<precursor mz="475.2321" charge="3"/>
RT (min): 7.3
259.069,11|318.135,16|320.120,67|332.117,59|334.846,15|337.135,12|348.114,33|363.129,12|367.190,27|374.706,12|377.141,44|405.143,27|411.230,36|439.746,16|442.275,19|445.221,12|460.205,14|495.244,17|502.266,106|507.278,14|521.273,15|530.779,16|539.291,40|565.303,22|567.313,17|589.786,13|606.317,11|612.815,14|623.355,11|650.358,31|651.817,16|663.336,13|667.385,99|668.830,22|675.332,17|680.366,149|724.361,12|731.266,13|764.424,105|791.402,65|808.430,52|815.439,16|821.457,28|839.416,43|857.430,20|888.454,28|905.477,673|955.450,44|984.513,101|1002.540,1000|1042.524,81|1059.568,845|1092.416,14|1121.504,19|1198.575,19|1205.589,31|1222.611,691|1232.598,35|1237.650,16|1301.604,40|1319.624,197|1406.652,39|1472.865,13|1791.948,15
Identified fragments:
| m/z | ion |
|---|---|
| 367.190 | y_3 |
| 495.244 | y_4 |
| 623.355 | y_5 |
| 680.366 | y_6 |
| 808.430 | y_7 |
| 905.477 | y_8 |
| 1002.540 | y_9 |
| 1059.568 | y_10 |
| 1222.611 | y_11 |
| 668.830 | y_12(2+) |
| 606.317 | y_5-NH3 |
| 663.336 | y_6-NH3 |
| 791.402 | y_7-NH3 |
| 888.454 | y_8-NH3 |
| 1042.524 | y_10-NH3 |
| 1205.589 | y_11-NH3 |
| 1319.624 | y_12-NH3 |
| 348.114 | b_3-NH3 |
| 405.143 | b_4-NH3 |
| 612.815 | b_12-H2O(2+) |
| 337.135 | a_3 |
| 411.230 | int(PQGK) |
| 442.275 | int(GKQK) |
| 539.291 | int(PQGKQ) |
| 667.385 | int(PQGKQK) |
Likeliest peptide: SNYGPPQGKQKGY (99%)
Formula: C63H94N18O20 | Error: -10.3 ppm | Explained intensity: 79% | Bond coverage: 10 of 12 | Protein: Interleukin enhancer-binding factor 3 (ILF3, Q12906) | Order not fixed by the main ion series: K11-Y13

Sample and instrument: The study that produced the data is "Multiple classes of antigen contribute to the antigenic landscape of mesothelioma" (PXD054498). The analysed material came from Homo sapiens. Sample details: material: pleural effusion cells; clinical group: epithelioid malignant pleural mesothelioma; extract: HLA class I peptides (W6/32 immunoprecipitation). The peptides were analyzed without enzymatic digestion. Spectra from Bruker Daltonics timsTOF series.